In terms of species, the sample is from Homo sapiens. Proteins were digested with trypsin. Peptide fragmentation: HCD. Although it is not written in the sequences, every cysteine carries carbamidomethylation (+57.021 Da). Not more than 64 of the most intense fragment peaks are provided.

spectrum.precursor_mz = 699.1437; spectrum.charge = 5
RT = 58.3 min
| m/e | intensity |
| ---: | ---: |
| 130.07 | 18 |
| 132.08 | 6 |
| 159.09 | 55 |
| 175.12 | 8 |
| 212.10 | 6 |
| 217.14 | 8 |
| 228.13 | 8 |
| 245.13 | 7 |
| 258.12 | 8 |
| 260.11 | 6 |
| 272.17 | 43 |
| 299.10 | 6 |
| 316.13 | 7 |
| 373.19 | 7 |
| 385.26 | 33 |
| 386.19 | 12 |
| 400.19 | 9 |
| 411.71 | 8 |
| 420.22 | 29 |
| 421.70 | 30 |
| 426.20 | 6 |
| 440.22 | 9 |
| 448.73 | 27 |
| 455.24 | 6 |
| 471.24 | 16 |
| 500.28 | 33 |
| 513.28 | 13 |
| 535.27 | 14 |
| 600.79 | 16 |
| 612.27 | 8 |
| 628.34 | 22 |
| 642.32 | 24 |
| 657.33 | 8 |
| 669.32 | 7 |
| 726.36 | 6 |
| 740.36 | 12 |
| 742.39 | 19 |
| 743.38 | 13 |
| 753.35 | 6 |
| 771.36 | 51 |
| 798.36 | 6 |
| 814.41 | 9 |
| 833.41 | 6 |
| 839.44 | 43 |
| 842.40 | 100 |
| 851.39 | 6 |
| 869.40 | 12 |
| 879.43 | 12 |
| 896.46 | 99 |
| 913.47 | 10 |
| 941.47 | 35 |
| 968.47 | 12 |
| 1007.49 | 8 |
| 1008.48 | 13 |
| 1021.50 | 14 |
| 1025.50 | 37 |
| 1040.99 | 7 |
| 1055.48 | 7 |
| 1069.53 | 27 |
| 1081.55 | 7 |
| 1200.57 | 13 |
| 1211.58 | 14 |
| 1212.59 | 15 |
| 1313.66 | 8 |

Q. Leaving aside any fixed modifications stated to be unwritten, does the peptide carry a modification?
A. No, there is none to report.

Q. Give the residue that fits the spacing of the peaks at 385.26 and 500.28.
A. For a gap of 115.02, the match is aspartate (D), with residue mass 115.03.

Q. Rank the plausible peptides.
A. ARGDLEEAVQMLVEGKEEGPAAWEGPNQDLPR (almost certain)

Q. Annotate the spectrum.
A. {"159.09": "immonium W", "175.12": "y1", "212.10": "int(PN)", "217.14": "int(ML-CO)", "228.13": "int(VQ)", "245.13": "int(ML)", "258.12": "int(AW)", "260.11": "int(QM)", "272.17": "y2", "316.13": "int(WE)", "373.19": "int(QML)", "385.26": "y3", "386.19": "b7++", "400.19": "b4", "411.71": "y7-NH3++", "420.22": "y7++", "421.70": "b8++", "440.22": "y8-NH3++", "448.73": "y8++", "471.24": "b9++", "500.28": "y4", "513.28": "b5", "535.27": "b10++", "600.79": "b11++", "628.34": "y5", "642.32": "b6", "657.33": "b12++", "742.39": "y6", "753.35": "b7-H2O", "771.36": "b7", "814.41": "a8", "839.44": "y7", "842.40": "b8", "879.43": "y8-NH3", "896.46": "y8", "913.47": "a9", "941.47": "b9", "1007.49": "y9-H2O", "1008.48": "y9-NH3", "1021.50": "b19++", "1025.50": "y9", "1069.53": "b10", "1200.57": "b11", "1211.58": "y10", "1212.59": "y10 13C", "1313.66": "b12"}

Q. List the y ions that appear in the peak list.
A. y1, y2, y3, y4, y5, y6, y7, y8, y9 and y10.

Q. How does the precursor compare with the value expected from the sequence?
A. The calculated m/z comes out at 699.1430, for an error of +1.0 ppm.

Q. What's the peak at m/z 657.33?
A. Ion: b12++. m/z: 657.33. Corresponds to the first 12 residues (ARGDLEEAVQML), charge 2+.

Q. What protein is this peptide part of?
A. CUE domain-containing protein 2 (CUEDC2, Q9H467), residues 171 to 202.